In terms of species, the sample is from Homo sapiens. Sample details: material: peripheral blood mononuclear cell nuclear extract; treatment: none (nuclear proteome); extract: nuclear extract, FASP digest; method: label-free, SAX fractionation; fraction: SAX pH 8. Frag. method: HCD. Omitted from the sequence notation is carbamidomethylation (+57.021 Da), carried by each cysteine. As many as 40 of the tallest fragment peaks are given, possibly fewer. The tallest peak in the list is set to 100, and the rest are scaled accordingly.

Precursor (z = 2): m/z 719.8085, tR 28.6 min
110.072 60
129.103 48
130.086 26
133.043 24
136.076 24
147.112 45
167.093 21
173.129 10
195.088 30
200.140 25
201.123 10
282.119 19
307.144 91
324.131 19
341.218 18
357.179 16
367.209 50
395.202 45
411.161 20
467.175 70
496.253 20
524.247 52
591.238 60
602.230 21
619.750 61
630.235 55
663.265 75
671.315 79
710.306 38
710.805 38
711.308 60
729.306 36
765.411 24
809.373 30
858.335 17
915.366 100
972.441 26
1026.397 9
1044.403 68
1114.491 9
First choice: LSGHEGEVYCCK
Estimated confidence: confident, 99%
Lower-ranked matches: nothing close
Elemental formula: C59H91N17O21S2
Backbone bonds with an ion: 11 of 11
Organism: Homo sapiens
Neutral mass: 1437.602 Da
Order not shown by the fragments: none
Annotated peaks: y7 = 915.366 | y2 = 307.144 | y11²⁺ = 663.265 | y3 = 467.175 | y8 = 1044.403 | y10²⁺ = 619.750 | y9²⁺ = 591.238 | parent-H2O²⁺ M+1 = 711.308 | immonium H = 110.072 | y4 = 630.235 | b5 = 524.247 | a4 = 367.209 | y1-H2O = 129.103 | b4 = 395.202 | y1 = 147.112 | parent-H2O²⁺ = 710.805 | b7 = 710.306 | y5 = 729.306 | b8 = 809.373 | int GH = 195.088 | y1-NH3 = 130.086 | b9 = 972.441 | immonium C(cam) = 133.043 | immonium Y = 136.076 | int GH-CO = 167.093 | int SGHE = 411.161 | a5 = 496.253 | int SGH = 282.119 | int GHE = 324.131 | y6 = 858.335 | b2 = 201.123 | a2 = 173.129 | y8-H2O = 1026.397